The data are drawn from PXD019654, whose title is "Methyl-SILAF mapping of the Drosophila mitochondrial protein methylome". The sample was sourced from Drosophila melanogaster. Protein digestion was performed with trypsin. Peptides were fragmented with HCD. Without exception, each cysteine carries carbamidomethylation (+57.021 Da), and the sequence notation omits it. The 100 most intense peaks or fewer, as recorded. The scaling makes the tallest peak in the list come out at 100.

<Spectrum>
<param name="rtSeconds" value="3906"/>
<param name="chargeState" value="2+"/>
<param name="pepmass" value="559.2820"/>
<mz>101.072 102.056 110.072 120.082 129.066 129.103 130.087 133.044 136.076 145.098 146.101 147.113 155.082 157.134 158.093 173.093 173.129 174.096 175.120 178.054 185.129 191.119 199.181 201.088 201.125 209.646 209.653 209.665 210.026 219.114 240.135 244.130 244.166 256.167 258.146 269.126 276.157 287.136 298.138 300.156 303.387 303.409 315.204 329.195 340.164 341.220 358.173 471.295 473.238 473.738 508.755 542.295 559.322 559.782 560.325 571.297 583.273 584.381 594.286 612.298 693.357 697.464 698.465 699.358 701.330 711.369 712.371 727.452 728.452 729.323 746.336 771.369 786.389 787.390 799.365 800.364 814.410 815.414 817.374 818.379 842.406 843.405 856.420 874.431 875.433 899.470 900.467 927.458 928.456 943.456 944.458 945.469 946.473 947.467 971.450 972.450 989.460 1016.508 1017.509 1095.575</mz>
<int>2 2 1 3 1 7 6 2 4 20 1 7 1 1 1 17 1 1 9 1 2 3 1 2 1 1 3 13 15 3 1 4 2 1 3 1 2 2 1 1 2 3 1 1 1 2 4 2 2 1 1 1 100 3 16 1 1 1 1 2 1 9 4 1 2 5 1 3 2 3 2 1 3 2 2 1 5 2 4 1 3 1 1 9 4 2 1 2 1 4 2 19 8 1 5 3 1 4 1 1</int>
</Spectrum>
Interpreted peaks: none
Rank 1: unknown
Neutral mass: 1116.549 Da